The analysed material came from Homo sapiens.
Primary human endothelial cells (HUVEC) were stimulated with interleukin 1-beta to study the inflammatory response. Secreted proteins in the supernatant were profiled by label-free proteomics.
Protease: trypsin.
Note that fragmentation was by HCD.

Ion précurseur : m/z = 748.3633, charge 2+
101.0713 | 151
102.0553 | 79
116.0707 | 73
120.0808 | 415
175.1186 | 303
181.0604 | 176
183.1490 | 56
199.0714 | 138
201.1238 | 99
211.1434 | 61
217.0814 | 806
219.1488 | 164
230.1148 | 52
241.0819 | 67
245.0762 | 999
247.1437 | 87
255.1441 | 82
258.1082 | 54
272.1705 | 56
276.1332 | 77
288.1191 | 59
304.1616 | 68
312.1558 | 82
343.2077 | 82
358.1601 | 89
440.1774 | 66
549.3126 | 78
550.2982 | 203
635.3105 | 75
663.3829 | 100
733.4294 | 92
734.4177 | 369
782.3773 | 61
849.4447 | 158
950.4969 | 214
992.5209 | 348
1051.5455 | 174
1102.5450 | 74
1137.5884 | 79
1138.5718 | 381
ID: DEISTTDAIFVQ[+0.9840]R
Confidence in the match: probable
Monoisotopic mass: 1494.7202 Da
Precursor error: -5.4 ppm
Intensity explained: 70%
Species: Homo sapiens
Precursor neutral mass: 1494.712 Da
Order taken from the database: D1-E2, F10-V11
Fragment ions: 245.0762 b2, 217.0814 a2, 120.0808 immonium F, 1138.5718 y10, 734.4177 y6, 175.1186 y1, 950.4969 y8, 550.2982 y4, 1051.5455 y9, 219.1488 internal-FV-CO, 849.4447 y7, 663.3829 y5, 201.1238 internal-IS, 358.1601 b3, 247.1437 internal-FV, 102.0553 immonium E, 304.1616 y2, 288.1191 internal-TDA